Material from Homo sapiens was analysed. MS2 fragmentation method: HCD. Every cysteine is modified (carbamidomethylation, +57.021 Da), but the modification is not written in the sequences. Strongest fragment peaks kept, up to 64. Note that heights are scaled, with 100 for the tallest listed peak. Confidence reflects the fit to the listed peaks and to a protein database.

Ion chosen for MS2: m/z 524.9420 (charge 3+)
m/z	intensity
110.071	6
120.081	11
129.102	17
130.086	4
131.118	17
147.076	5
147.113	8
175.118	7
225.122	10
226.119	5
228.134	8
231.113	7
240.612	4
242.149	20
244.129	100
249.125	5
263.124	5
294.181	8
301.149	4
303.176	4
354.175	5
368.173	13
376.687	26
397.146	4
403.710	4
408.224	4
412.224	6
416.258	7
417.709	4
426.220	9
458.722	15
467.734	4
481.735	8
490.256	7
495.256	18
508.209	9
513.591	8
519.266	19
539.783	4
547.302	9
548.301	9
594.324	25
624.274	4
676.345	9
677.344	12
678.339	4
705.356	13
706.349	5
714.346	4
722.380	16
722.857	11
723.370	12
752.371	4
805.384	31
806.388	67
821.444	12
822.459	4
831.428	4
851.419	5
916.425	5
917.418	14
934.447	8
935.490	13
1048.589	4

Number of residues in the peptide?
14 amino acid residues.

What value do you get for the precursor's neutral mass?
1571.804 Da, which is the difference m/z − 1.00728 multiplied by 3.

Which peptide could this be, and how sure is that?
KGDSHLNVQVSNFK
Match probability: 0.99

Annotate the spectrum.
110.071: immonium H, 120.081: immonium F, 129.102: y1-H2O, 130.086: y1-NH3, 147.113: y1, 263.124: b5^2, 294.181: y2, 301.149: b3, 368.173: b7-NH3^2, 376.687: b7^2, 397.146: internal-GDSH, 408.224: y3, 417.709: b8-NH3^2, 426.220: b8^2, 481.735: b9-NH3^2, 490.256: b9^2, 495.256: y4, 508.209: b5-NH3, 519.266: p-NH3^3, 539.783: b10^2, 594.324: y5, 705.356: y6-NH3, 714.346: y13-NH3^2, 722.380: y6, 722.857: y13^2, 752.371: b7, 821.444: y7, 935.490: y8, 1048.589: y9

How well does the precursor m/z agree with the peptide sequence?
We calculate m/z 524.9425, so the error is -0.9 ppm.

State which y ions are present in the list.
y1, y2, y3, y4, y5, y6, y7, y8, y9 and y13.

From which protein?
Protein LYRIC (MTDH, Q86UE4), residues 248 to 261.